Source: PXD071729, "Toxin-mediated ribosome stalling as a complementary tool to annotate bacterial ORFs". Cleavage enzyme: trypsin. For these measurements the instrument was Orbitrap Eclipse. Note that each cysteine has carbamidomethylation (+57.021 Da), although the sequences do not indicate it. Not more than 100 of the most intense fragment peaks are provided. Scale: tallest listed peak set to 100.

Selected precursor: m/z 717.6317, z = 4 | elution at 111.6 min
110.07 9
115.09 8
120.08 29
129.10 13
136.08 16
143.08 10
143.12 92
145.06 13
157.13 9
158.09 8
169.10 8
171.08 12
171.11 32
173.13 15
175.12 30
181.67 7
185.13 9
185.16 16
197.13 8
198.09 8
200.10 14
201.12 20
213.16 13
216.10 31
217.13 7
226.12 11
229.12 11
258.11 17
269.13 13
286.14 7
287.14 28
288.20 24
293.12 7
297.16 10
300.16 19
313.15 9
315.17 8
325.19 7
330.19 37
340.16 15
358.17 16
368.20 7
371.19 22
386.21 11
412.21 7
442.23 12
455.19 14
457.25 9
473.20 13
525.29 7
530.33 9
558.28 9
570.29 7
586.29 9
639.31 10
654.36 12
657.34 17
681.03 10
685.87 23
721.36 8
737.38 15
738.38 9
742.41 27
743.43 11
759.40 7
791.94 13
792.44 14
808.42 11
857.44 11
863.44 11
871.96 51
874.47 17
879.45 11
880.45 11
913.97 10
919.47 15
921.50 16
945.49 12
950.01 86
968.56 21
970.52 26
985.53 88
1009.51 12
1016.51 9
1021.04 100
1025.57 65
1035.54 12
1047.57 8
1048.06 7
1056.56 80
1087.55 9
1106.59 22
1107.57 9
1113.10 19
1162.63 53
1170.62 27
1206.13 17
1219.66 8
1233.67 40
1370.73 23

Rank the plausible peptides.
AVSGAAADLAAAGVCVLHAHGPQNVLELR, 0.99

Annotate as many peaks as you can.
175.12 is y1+; 288.20 is y2+; 530.33 is y4+; 743.43 is y6+; 968.56 is y8+; 1025.57 is y9+; 1162.63 is y10+; 1233.67 is y11+; 1370.73 is y12+; 685.87 is y12++; 742.41 is y13++; 791.94 is y14++; 871.96 is y15++; 921.50 is y16++; 950.01 is y17++; 985.53 is y18++; 1021.04 is y19++; 681.03 is y19+++; 1056.56 is y20++; 1113.10 is y21++; 1170.62 is y22++; 1206.13 is y23++; 171.11 is b2+; 315.17 is b4+; 386.21 is b5+; 158.09 is y1-NH3+; 1048.06 is y20-NH3++; 297.16 is b4-H2O+; 368.20 is b5-H2O+; 738.38 is b9-H2O+; 880.45 is b11-H2O+; 1107.57 is b14-H2O+; 143.12 is a2+; 115.09 is internal AA-CO; 143.08 is internal AA; 145.06 is internal SG; 157.13 is internal LA-CO; 185.13 is internal LA; 185.16 is internal VL-CO; 198.09 is internal SGA-H2O; 200.10 is internal GAA; 201.12 is internal DL-CO; 213.16 is internal VL; 216.10 is internal SGA; 226.12 is internal PQ; 229.12 is internal DL; 258.11 is internal AAD; 287.14 is internal SGAA; 300.16 is internal ADL; 340.16 is internal PQN; 371.19 is internal AADL; 110.07 is imm(H); 792.44 is y14++ isotope

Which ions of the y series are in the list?
y1, y2, y4, y6, y8, y9, y10, y11, y12, y13, y14, y15, y16, y17, y18, y19, y20, y21, y22 and y23.